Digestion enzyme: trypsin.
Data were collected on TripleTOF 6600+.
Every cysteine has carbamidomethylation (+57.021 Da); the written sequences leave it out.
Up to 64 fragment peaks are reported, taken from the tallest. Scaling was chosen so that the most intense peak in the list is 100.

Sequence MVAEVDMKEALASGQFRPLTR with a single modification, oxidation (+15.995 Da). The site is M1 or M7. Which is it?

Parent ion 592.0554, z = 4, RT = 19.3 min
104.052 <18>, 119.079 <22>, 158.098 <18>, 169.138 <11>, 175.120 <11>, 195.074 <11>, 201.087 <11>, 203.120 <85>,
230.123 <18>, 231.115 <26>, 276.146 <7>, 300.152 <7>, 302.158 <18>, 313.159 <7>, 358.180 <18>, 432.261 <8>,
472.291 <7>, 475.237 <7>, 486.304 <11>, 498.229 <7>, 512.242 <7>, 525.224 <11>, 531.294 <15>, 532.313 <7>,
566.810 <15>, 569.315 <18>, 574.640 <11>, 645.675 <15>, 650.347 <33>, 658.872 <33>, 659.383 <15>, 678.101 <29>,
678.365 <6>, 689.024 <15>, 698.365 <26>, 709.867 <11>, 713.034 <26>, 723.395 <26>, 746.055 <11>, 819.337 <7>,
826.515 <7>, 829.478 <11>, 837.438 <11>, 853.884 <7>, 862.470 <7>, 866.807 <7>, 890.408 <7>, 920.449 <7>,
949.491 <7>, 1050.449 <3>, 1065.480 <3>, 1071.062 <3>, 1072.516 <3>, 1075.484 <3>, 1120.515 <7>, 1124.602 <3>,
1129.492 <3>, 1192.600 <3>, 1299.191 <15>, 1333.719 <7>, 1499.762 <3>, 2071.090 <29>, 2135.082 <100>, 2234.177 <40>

The location is M7: MVAEVDM(ox)KEALASGQFRPLTR. Putting the modification on M7 matches b(2) at 231.115, y(19) at 2135.082 and y(20) at 2234.177; putting it on M1 does not.

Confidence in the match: 0.98
Interpreted peaks: 2135.08 (y(19)); 203.12 (a(2)); 2234.18 (y(20)); 658.87 (y(12)(2+)); 2071.09 (y(19)-CH4SO); 231.12 (b(2)); 723.40 (y(13)(2+)); 104.05 (immonium M); 302.16 (b(3)); 531.29 (y(9)(2+)); 566.81 (y(10)(2+)); 645.68 (y(17)(3+)); 175.12 (y(1)); 201.09 (internal-AE); 486.30 (y(4)); 853.88 (b(16)-NH3(2+)); 1120.52 (b(10))